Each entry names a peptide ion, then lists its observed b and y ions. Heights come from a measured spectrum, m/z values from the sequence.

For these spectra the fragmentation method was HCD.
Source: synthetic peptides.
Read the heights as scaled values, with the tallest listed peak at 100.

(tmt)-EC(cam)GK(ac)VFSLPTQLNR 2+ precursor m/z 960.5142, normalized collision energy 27
175.1190	40	y_1
289.1619	16	y_2
359.2128	63	b_1
402.2459	11	y_3
519.2435	24	b_2
530.3045	6	y_4
576.2649	10	b_3
631.3522	5	y_5
728.4050	100	y_6
746.3704	54	b_4
841.4890	20	y_7
845.4388	56	b_5
992.5073	33	b_6
1075.5895	39	y_9
1079.5393	24	b_7
1192.6234	45	b_8
1401.7849	9	y_12
1561.8156	11	y_13

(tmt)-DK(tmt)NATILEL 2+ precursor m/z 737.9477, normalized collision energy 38
132.1019	2	y_1
261.1445	2	y_2
345.1971	7	b_1
444.2712	19	b_4²⁺
494.7950	100	b_5²⁺
551.3370	70	b_6²⁺
607.8791	34	b_7²⁺
659.3974	1	y_6
672.4004	23	b_8²⁺
702.4550	1	b_2
816.4980	2	b_3
887.5351	4	b_4
988.5828	7	b_5
1101.6669	3	b_6
1214.7509	1	b_7

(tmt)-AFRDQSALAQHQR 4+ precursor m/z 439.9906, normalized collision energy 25
175.1190	2	y_1
220.6219	3	y_3²⁺
303.1775	4	y_2
320.1697	1	y_5²⁺
424.2348	2	b_5²⁺
440.2365	100	y_3
467.7508	2	b_6²⁺
503.2694	9	b_7²⁺
559.8114	10	b_8²⁺
568.2950	3	y_4
595.3300	9	b_9²⁺
639.3322	2	y_5
659.3593	6	b_10²⁺

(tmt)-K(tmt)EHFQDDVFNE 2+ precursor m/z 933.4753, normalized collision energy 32
262.1034	1	y_2
564.8319	10	b_5²⁺
587.4281	4	b_1
622.3454	21	b_6²⁺
679.8589	100	b_7²⁺
716.4707	5	b_2
729.3931	22	b_8²⁺
802.9273	9	b_9²⁺
853.5296	4	b_3
859.9487	7	b_10²⁺
1000.5980	2	b_4
1358.7104	3	b_7

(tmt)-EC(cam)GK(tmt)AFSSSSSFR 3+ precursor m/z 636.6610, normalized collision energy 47
175.1190	100	y_1
322.1874	14	y_2
359.2128	38	b_1
409.2194	10	y_3
467.2650	30	b_4²⁺
496.2514	11	y_4
502.7836	29	b_5²⁺
519.2435	20	b_2
583.2834	10	y_5
619.8338	18	b_7²⁺
663.3499	14	b_8²⁺
670.3155	16	y_6
706.8658	6	b_9²⁺
750.3818	8	b_10²⁺
757.3475	18	y_7
775.3851	10	y_12²⁺
904.4159	15	y_8
975.4531	15	y_9